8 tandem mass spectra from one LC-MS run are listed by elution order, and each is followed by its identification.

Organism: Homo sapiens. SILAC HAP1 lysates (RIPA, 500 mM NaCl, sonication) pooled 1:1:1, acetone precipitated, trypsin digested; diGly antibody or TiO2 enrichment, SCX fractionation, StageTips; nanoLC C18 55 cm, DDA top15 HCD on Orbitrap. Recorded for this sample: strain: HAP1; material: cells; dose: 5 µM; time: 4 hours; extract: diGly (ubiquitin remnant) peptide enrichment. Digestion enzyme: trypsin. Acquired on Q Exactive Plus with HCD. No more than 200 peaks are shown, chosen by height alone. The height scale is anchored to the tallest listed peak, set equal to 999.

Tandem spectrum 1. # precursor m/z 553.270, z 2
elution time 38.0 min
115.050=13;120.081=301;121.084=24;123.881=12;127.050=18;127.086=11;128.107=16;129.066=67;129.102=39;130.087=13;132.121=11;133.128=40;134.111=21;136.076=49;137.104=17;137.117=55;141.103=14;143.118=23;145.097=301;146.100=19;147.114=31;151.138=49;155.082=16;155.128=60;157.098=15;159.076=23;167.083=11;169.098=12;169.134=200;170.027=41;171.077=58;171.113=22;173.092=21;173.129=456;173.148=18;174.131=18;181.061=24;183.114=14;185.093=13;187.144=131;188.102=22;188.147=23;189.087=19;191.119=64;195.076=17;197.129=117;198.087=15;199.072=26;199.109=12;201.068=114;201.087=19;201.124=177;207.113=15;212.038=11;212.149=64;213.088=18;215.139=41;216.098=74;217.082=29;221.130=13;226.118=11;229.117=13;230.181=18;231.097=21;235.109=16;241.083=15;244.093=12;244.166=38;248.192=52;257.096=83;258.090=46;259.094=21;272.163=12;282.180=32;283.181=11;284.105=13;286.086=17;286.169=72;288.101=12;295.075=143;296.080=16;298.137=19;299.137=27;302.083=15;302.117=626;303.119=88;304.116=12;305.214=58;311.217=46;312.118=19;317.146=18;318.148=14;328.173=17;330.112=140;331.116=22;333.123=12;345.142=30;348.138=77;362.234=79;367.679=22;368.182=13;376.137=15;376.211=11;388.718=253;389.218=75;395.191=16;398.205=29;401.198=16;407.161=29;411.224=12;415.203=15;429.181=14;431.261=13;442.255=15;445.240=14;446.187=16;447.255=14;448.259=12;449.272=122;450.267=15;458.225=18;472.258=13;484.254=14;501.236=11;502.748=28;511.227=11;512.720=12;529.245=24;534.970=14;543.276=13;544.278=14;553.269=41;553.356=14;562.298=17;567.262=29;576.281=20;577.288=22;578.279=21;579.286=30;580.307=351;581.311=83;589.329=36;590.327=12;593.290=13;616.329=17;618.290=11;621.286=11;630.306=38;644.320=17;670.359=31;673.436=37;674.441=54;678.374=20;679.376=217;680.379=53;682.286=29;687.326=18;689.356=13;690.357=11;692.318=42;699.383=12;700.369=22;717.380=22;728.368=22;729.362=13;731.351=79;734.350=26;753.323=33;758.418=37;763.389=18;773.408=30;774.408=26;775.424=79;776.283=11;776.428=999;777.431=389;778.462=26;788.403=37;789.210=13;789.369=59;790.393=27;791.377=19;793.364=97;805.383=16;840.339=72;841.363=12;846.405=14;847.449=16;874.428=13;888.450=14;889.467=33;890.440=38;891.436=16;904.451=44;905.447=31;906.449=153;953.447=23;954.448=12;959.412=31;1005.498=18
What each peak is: 151.138 y1; 248.192 y2; 305.214 y3; 362.234 y4; 580.307 y6; 679.376 y7; 776.428 y8; 388.718 y8++; 502.748 y9++; 330.112 b2; 133.128 y1-H2O; 134.111 y1-NH3; 230.181 y2-H2O; 562.298 y6-H2O; 758.418 y8-H2O; 840.339 b8-H2O; 302.117 a2; 553.269 precursor++; 299.137 internal SGGP; 318.148 internal VMS; 333.123 internal MSGG; 415.203 internal PVMS; 529.245 internal PVMSGG; 303.119 a2 M+1; 331.116 b2 M+1; 389.218 y8++ M+1; 581.311 y6 M+1; 680.379 y7 M+1; 777.431 y8 M+1
Best match: TC[+125.0477]PVMSGGPK[+4.0251]
Reliability: 0.90
Protein: MOB kinase activator 3B (MOB3B, Q86TA1) | Observed mass: 1104.525 Da

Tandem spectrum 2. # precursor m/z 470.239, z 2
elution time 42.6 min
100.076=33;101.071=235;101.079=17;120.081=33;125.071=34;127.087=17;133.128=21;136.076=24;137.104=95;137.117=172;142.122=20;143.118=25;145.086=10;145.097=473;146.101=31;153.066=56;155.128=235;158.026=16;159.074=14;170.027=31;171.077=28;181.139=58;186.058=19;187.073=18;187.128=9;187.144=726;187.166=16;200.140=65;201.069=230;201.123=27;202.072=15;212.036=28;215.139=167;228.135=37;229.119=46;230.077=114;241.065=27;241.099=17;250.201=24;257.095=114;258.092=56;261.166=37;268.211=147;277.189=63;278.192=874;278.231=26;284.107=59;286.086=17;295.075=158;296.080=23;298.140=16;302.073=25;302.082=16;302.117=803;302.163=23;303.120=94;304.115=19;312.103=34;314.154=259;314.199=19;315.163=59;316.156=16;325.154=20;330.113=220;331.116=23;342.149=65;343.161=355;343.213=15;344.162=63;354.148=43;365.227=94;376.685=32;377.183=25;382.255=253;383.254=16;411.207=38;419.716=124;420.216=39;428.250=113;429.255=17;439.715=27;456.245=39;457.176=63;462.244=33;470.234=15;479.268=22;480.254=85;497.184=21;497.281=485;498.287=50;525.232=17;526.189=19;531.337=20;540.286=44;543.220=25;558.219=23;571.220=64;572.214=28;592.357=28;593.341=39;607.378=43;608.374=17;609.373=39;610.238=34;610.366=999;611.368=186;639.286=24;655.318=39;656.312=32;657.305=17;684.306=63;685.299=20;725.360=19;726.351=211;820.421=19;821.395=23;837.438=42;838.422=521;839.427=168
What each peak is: 155.128 y1; 268.211 y2; 382.255 y3; 497.281 y4; 610.366 y5; 838.422 y6; 419.716 y6++; 330.113 b2; 558.219 b4; 137.117 y1-H2O; 250.201 y2-H2O; 365.227 y3-NH3; 479.268 y4-H2O; 480.254 y4-NH3; 592.357 y5-H2O; 593.341 y5-NH3; 820.421 y6-H2O; 821.395 y6-NH3; 312.103 b2-H2O; 302.117 a2; 343.161 internal LDN; 456.245 internal LDNL; 457.176 internal C[+125.0477]LD; 571.220 internal C[+125.0477]LDN; 303.120 a2 M+1; 331.116 b2 M+1; 344.162 internal LDN M+1; 420.216 y6++ M+1; 498.287 y4 M+1; 611.368 y5 M+1; 839.427 y6 M+1
Best match: TC[+125.0477]LDNLK[+8.0142]
Reliability: 0.90
Protein: Ras GTPase-activating-like protein IQGAP2 (IQGAP2, Q13576) | Observed mass: 938.463 Da

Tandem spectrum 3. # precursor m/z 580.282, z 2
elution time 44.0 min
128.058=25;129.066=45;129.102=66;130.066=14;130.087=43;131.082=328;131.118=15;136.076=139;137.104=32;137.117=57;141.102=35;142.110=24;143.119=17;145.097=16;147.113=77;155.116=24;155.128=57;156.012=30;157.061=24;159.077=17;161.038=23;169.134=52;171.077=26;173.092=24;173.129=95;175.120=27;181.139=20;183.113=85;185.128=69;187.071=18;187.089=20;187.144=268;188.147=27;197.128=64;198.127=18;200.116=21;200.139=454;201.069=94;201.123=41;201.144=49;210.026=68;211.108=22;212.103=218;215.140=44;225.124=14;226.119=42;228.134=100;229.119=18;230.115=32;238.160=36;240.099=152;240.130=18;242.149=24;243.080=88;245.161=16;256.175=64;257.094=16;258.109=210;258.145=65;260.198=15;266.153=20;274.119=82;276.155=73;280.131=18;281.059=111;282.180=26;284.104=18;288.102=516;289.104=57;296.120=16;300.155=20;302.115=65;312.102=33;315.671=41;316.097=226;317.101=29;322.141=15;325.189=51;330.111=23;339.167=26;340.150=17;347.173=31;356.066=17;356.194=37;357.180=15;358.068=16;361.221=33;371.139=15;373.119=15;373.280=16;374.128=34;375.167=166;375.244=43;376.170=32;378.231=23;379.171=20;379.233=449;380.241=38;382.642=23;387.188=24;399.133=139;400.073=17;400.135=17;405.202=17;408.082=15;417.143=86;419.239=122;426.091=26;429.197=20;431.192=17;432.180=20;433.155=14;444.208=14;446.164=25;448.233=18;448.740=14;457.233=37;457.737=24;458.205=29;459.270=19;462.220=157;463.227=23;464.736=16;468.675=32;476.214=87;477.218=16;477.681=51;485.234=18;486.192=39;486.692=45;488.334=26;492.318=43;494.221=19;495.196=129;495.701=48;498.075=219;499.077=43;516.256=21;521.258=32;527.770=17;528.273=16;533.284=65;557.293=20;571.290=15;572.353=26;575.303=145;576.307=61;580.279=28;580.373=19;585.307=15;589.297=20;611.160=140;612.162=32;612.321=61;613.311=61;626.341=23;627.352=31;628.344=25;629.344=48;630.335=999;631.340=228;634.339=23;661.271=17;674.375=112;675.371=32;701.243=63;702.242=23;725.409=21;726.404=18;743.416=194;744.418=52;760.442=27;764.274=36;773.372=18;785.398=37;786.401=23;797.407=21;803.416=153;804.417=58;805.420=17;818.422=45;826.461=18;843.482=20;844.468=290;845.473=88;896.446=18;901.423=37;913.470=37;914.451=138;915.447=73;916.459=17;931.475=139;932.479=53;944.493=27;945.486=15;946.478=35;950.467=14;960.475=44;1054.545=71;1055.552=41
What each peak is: 155.128 y1; 256.175 y2; 419.239 y3; 533.284 y4; 630.335 y5; 315.671 y5++; 743.416 y6; 844.468 y7; 316.097 b2; 417.143 b3; 137.117 y1-H2O; 516.256 y4-NH3; 612.321 y5-H2O; 613.311 y5-NH3; 725.409 y6-H2O; 826.461 y7-H2O; 399.133 b3-H2O; 288.102 a2; 580.279 precursor++; 325.189 internal LPN; 375.167 internal PNY; 476.214 internal PNYT; 136.076 imm. Y; 289.104 a2 M+1; 317.101 b2 M+1; 376.170 internal PNY M+1; 400.135 b3-H2O M+1; 477.218 internal PNYT M+1; 631.340 y5 M+1; 744.418 y6 M+1; 845.473 y7 M+1
Best match: SC[+125.0477]TLPNYTK[+8.0142]
Reliability: 0.90
Protein: Structural maintenance of chromosomes flexible hinge domain-containing protein 1 (SMCHD1, A6NHR9) | Observed mass: 1158.549 Da

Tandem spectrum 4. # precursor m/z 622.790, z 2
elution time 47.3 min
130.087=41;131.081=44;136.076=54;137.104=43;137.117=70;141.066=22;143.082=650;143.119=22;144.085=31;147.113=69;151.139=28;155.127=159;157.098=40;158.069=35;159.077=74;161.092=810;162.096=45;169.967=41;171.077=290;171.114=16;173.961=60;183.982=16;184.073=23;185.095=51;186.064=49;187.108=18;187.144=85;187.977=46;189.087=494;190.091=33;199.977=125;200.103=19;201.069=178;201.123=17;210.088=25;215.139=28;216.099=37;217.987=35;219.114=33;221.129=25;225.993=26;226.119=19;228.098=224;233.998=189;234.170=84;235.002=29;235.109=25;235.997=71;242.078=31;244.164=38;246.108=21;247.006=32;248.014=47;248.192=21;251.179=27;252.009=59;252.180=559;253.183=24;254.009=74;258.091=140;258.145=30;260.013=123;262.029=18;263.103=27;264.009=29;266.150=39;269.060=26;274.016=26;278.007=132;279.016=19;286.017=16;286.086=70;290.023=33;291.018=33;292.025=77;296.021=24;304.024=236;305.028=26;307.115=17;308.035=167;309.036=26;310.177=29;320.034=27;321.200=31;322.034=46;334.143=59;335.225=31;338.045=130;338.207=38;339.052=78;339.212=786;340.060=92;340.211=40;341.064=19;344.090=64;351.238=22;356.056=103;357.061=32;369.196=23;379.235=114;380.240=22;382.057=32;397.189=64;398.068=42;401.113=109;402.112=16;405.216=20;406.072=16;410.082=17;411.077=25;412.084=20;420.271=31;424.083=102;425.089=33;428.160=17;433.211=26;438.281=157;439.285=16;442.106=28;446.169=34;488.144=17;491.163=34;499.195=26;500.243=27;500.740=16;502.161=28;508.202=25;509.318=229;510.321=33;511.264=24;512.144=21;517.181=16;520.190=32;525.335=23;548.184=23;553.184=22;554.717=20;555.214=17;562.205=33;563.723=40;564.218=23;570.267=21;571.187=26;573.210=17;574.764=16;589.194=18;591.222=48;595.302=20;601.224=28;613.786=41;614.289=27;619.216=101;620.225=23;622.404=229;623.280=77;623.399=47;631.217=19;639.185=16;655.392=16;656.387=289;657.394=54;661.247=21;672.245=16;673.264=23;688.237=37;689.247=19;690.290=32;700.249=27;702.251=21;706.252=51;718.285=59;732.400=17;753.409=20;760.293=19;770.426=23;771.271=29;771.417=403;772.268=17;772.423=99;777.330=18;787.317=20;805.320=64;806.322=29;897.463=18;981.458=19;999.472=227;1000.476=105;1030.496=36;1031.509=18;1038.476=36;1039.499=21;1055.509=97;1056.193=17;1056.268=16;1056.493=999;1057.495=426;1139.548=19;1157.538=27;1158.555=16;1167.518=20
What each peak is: 155.127 y1; 252.180 y2; 339.212 y3; 438.281 y4; 509.318 y5; 656.387 y6; 771.417 y7; 999.472 y8; 500.243 y8++; 1056.493 y9; 1157.538 y10; 189.087 b2; 246.108 b3; 589.194 b5; 137.117 y1-H2O; 234.170 y2-H2O; 321.200 y3-H2O; 420.271 y4-H2O; 753.409 y7-H2O; 981.458 y8-H2O; 1038.476 y9-H2O; 570.267 y10-H2O++; 171.077 b2-H2O; 228.098 b3-H2O; 571.187 b5-H2O; 161.092 a2; 613.786 precursor-H2O++; 131.081 internal TG-CO; 141.066 internal TG-H2O; 143.119 internal AV-CO; 159.077 internal TG; 171.114 internal AV; 187.108 internal VS; 219.114 internal FA; 235.109 internal DF-CO; 258.091 internal GC[+125.0477]-CO; 258.145 internal AVS; 263.103 internal DF; 286.086 internal GC[+125.0477]; 334.143 internal DFA; 344.090 internal C[+125.0477]D; 401.113 internal GC[+125.0477]D; 405.216 internal FAVS; 433.211 internal DFAV; 491.163 internal C[+125.0477]DF; 502.161 internal TGC[+125.0477]D; 548.184 internal GC[+125.0477]DF; 162.096 a2 M+1; 190.091 b2 M+1; 253.183 y2 M+1; 402.112 internal GC[+125.0477]D M+1; 439.285 y4 M+1; 500.740 y8++ M+1; 510.321 y5 M+1; 614.289 precursor-H2O++ M+1; 657.394 y6 M+1; 772.423 y7 M+1; 1000.476 y8 M+1; 1057.495 y9 M+1
Best match: STGC[+125.0477]DFAVSPK[+8.0142]
Reliability: 0.90
Protein: Succinyl-CoA:3-ketoacid coenzyme A transferase 1, mitochondrial (OXCT1, P55809) | Observed mass: 1243.565 Da

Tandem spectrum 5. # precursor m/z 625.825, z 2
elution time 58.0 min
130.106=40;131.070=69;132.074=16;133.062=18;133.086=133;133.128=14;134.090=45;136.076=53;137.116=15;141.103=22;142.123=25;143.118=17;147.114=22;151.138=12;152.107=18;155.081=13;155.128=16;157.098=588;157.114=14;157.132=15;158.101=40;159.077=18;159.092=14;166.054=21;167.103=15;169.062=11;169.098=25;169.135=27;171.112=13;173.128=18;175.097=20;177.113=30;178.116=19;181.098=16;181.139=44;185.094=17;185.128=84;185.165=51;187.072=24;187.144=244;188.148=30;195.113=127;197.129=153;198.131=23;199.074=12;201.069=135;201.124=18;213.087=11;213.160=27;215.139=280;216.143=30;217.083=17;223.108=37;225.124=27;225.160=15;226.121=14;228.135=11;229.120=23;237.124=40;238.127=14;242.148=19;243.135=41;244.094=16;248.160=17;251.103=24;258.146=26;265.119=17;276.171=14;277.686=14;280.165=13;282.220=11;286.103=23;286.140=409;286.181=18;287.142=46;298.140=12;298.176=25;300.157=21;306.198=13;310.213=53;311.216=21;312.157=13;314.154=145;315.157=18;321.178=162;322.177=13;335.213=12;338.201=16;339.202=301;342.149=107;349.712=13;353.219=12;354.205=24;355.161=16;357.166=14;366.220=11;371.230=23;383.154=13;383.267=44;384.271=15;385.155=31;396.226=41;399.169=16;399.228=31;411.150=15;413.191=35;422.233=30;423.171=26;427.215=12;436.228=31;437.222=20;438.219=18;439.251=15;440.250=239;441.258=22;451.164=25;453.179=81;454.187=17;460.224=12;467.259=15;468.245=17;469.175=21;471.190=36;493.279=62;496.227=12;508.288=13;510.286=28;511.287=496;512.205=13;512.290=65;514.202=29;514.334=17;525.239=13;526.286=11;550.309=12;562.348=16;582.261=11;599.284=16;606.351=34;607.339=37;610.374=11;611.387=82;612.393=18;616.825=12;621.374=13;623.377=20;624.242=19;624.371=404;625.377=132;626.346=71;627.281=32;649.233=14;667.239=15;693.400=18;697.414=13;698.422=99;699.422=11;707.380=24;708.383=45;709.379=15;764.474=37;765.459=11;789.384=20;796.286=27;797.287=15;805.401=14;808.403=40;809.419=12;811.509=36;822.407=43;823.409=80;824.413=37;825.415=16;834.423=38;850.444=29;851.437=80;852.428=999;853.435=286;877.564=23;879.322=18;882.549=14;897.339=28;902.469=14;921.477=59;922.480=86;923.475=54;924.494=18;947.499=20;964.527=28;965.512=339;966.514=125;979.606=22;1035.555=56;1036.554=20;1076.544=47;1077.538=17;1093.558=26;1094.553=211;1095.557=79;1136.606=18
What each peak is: 185.128 y1; 242.148 y2; 339.202 y3; 440.250 y4; 511.287 y5; 852.428 y7; 965.512 y8; 1094.553 y9; 157.098 b2; 286.140 b3; 399.228 b4; 225.124 y2-NH3; 322.177 y3-NH3; 493.279 y5-H2O; 607.339 y6-NH3; 834.423 y7-H2O; 947.499 y8-H2O; 1076.544 y9-H2O; 258.146 a3; 371.230 a4; 616.825 precursor-H2O++; 155.081 internal PG; 201.124 internal VE-CO; 215.139 internal EI-CO; 229.120 internal VE; 243.135 internal EI; 314.154 internal IC[+125.0477]-CO; 342.149 internal IC[+125.0477]; 453.179 internal EIC[+125.0477]-H2O; 471.190 internal EIC[+125.0477]; 158.101 b2 M+1; 216.143 internal EI-CO M+1; 287.142 b3 M+1; 315.157 internal IC[+125.0477]-CO M+1; 454.187 internal EIC[+125.0477]-H2O M+1; 512.290 y5 M+1; 853.435 y7 M+1; 966.514 y8 M+1; 1095.557 y9 M+1
Best match: GVEIC[+125.0477]IATPGR[+10.0083]
Reliability: 0.90
Observed mass: 1249.635 Da

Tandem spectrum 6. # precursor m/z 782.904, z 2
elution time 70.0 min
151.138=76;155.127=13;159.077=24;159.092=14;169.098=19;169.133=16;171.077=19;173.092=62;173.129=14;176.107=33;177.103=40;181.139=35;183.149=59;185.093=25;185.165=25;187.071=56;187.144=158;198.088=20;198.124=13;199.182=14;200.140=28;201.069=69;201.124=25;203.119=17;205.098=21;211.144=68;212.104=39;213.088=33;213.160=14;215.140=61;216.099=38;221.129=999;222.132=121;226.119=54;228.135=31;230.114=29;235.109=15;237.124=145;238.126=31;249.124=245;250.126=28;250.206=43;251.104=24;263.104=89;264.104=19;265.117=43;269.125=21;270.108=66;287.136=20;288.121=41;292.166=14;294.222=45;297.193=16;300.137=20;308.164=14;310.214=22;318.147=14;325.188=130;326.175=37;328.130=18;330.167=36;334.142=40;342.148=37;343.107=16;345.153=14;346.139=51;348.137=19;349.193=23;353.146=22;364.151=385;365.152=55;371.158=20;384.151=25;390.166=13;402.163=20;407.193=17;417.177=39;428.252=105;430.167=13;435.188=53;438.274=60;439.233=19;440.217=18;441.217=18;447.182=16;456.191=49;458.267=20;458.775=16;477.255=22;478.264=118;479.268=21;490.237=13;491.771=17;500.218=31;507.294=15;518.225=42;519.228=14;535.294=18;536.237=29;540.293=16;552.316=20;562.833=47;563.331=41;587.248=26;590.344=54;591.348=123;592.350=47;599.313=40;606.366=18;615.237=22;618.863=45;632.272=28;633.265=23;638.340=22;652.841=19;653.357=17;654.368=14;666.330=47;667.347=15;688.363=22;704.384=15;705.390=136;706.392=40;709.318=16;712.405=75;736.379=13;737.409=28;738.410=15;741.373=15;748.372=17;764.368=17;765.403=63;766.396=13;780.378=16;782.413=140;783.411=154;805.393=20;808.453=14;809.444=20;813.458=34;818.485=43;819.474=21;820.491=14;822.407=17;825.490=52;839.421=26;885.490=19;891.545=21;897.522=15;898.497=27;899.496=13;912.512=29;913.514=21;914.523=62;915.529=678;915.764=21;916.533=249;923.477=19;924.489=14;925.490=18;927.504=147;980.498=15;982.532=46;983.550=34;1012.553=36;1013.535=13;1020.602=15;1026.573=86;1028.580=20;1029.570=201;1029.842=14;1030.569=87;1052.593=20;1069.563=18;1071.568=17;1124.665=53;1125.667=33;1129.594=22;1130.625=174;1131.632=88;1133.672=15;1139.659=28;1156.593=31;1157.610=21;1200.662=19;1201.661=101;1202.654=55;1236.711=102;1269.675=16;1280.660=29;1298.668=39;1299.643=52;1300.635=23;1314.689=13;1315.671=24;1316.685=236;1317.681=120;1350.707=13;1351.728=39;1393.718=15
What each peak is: 151.138 y1; 250.206 y2; 478.264 y3; 591.348 y4; 705.390 y5; 915.529 y7; 458.267 y7++; 1029.570 y8; 1130.625 y9; 1201.661 y10; 1316.685 y11; 249.124 b2; 364.151 b3; 435.188 b4; 536.237 b5; 688.363 y5-NH3; 898.497 y7-NH3; 1012.553 y8-NH3; 1298.668 y11-H2O; 346.139 b3-H2O; 417.177 b4-H2O; 518.225 b5-H2O; 632.272 b6-H2O; 221.129 a2; 407.193 a4; 159.077 internal DA-CO; 173.092 internal AT; 183.149 internal PL-CO; 187.071 internal DA; 198.088 internal TN-H2O; 200.140 internal LN-CO; 211.144 internal PL; 212.104 internal NP; 216.099 internal TN; 228.135 internal LN; 235.109 internal FD-CO; 263.104 internal FD; 269.125 internal ATN-H2O; 270.108 internal DAT-H2O; 287.136 internal ATN; 288.121 internal DAT; 325.188 internal NPL; 334.142 internal FDA; 342.148 internal LC[+125.0477]; 402.163 internal DATN; 438.274 internal PLNL; 439.233 internal NPLN; 441.217 internal LC[+125.0477]V; 456.191 internal NLC[+125.0477]; 666.330 internal PLNLC[+125.0477]; 765.403 internal PLNLC[+125.0477]V; 222.132 a2 M+1; 250.126 b2 M+1; 264.104 internal FD M+1; 365.152 b3 M+1; 479.268 y3 M+1; 519.228 b5-H2O M+1; 592.350 y4 M+1; 706.392 y5 M+1; 899.496 y7-NH3 M+1; 916.533 y7 M+1; 1030.569 y8 M+1; 1131.632 y9 M+1; 1317.681 y11 M+1
Best match: TFDATNPLNLC[+125.0477]VK[+4.0251]
Reliability: 0.90
Protein: Serine/threonine-protein kinase Nek9 (NEK9, Q8TD19) | Observed mass: 1563.793 Da

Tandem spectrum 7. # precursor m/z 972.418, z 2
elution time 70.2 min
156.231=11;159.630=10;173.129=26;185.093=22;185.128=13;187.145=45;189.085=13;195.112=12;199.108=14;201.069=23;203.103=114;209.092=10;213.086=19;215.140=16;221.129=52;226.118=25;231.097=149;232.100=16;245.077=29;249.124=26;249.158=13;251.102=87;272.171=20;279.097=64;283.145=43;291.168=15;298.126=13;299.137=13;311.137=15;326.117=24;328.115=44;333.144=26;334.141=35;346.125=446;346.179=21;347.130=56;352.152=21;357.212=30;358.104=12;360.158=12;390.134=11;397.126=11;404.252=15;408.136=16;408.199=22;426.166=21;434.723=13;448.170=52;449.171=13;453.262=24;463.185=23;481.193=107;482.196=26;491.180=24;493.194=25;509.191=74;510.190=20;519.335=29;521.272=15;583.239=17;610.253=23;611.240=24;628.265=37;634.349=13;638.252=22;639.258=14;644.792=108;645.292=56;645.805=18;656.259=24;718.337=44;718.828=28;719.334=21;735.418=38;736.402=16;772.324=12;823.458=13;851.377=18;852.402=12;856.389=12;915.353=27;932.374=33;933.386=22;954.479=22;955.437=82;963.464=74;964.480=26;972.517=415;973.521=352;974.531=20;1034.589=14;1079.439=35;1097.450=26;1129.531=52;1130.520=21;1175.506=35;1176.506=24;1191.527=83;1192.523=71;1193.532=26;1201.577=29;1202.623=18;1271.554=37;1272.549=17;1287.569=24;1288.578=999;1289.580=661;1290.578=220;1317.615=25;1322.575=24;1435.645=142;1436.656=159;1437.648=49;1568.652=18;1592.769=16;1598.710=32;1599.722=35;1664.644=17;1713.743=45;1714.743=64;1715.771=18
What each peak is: 357.212 y3; 519.335 y4; 735.418 y6; 963.464 y7; 1191.527 y8; 1288.578 y9; 644.792 y9++; 1435.645 y10; 718.337 y10++; 1598.710 y11; 1713.743 y12; 231.097 b2; 346.125 b3; 509.191 b4; 656.259 b5; 1271.554 y9-NH3; 213.086 b2-H2O; 328.115 b3-H2O; 491.180 b4-H2O; 638.252 b5-H2O; 203.103 a2; 481.193 a4; 628.265 a5; 226.118 internal PQ; 245.077 internal ED; 251.102 internal DY-CO; 279.097 internal DY; 283.145 internal YF-CO; 311.137 internal YF; 326.117 internal PC[+125.0477]; 426.166 internal DYF; 932.374 internal PC[+125.0477]C[+125.0477]SER[+6.0201]; 232.100 b2 M+1; 347.130 b3 M+1; 482.196 a4 M+1; 510.190 b4 M+1; 639.258 b5-H2O M+1; 645.292 y9++ M+1; 1192.523 y8 M+1; 1193.532 y8 M+2; 1272.549 y9-NH3 M+1; 1289.580 y9 M+1; 1290.578 y9 M+2; 1436.656 y10 M+1; 1437.648 y10 M+2; 1599.722 y11 M+1; 1714.743 y12 M+1
Best match: TEDYFPC[+125.0477]C[+125.0477]SER[+6.0201]PQL
Reliability: 0.90
Protein: Biogenesis of lysosome-related organelles complex 1 subunit 4 (BLOC1S4, Q9NUP1) | Observed mass: 1942.821 Da

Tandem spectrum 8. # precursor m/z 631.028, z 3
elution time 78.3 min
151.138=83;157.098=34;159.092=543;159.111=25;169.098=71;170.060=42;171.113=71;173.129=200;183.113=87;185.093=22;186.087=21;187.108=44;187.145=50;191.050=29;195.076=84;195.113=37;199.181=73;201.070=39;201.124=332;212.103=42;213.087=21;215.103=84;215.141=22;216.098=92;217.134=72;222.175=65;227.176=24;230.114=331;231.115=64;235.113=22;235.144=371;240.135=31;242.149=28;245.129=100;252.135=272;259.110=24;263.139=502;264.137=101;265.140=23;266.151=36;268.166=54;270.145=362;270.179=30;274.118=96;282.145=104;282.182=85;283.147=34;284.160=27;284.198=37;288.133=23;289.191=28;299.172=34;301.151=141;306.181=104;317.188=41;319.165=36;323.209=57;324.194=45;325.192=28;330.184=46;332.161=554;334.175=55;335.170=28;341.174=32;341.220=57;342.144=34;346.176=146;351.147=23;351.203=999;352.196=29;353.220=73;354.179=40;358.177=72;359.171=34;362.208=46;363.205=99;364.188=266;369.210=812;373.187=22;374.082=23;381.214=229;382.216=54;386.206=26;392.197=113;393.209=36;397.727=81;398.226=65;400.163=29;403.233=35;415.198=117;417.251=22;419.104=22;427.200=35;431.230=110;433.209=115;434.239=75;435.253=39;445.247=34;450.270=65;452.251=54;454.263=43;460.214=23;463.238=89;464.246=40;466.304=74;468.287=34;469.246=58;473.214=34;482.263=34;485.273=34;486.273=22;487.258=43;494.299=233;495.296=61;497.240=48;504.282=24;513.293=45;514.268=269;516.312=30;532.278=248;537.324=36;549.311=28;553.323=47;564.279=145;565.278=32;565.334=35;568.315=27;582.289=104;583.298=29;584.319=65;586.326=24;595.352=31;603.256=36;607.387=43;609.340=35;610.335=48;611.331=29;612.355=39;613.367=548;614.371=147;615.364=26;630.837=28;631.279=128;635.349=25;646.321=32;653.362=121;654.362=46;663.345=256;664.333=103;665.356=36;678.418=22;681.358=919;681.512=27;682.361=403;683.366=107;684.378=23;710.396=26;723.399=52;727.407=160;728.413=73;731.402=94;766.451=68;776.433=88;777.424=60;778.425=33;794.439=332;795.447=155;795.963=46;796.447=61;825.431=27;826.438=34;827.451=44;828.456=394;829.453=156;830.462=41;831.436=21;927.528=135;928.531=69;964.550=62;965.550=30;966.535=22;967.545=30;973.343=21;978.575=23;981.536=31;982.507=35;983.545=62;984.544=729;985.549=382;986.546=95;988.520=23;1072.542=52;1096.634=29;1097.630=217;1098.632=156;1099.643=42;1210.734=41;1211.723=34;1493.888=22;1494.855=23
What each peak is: 151.138 y1; 222.175 y2; 516.312 y4; 613.367 y5; 727.407 y6; 828.456 y7; 927.528 y8; 984.544 y9; 1097.630 y10; 795.963 y15++; 230.114 b2; 301.151 b3; 582.289 b6; 681.358 b7; 794.439 b8; 964.550 b10; 966.535 y9-H2O; 212.103 b2-H2O; 213.087 b2-NH3; 564.279 b6-H2O; 663.345 b7-H2O; 664.333 b7-NH3; 776.433 b8-H2O; 653.362 a7; 766.451 a8; 266.151 internal APP; 282.145 internal PPS; 284.160 internal PSV; 284.198 internal ILG; 359.171 internal NPF; 381.214 internal PPSV; 392.197 internal PFF; 463.238 internal PFFA; 494.299 internal PPSVI; 231.115 b2 M+1; 283.147 internal PPS M+1; 382.216 internal PPSV M+1; 464.246 internal PFFA M+1; 565.278 b6-H2O M+1; 614.371 y5 M+1; 654.362 a7 M+1; 682.361 b7 M+1; 683.366 b7 M+2; 728.413 y6 M+1; 795.447 b8 M+1; 796.447 b8 M+2; 829.453 y7 M+1; 830.462 y7 M+2; 928.531 y8 M+1; 965.550 b10 M+1; 985.549 y9 M+1; 986.546 y9 M+2; 1098.632 y10 M+1; 1099.643 y10 M+2
Best match: TQAPPSVILGVTNPFFAK[+4.0251]
Reliability: 0.99
Mods: a SILAC label on K18 | Explained intensity: 41% | Protein: Protein DENND6A (DENND6A, Q8IWF6) | Observed mass: 1890.062 Da